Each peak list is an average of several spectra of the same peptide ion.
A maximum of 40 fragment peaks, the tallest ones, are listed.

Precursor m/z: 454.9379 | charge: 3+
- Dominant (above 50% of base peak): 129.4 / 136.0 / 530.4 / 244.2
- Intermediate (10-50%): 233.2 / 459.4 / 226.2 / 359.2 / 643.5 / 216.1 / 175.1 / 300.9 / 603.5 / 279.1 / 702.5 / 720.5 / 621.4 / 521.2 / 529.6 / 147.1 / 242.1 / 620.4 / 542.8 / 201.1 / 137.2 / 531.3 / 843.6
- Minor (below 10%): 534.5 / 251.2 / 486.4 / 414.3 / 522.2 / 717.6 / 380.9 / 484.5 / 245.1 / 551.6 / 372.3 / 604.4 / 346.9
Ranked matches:
* YDLKTVIASKPK, 0.99
PTMs: none
Elemental formula: C63H107N15O18
Theoretical neutral mass: 1361.7919 Da
Cleavages seen: 10 of 11
Residues whose order the peaks leave open: Y1-D2
Fragment ions: y1 147.1, y2 244.2, y3 372.3, y4 459.4, y5 530.4, y6 643.5, y8 843.6, y9++ 486.4, y10++ 542.8, b2 279.1, b5 621.4, b6 720.5, b6-H2O 702.5, b10-H2O++ 551.6, a2 251.2, imm Y 136.0, y5 M+1 531.3

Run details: The sample analysed here came from Zea mays. Acquired with HCD fragmentation. Fragments were measured at unit resolution, so match them within 0.5 m/z.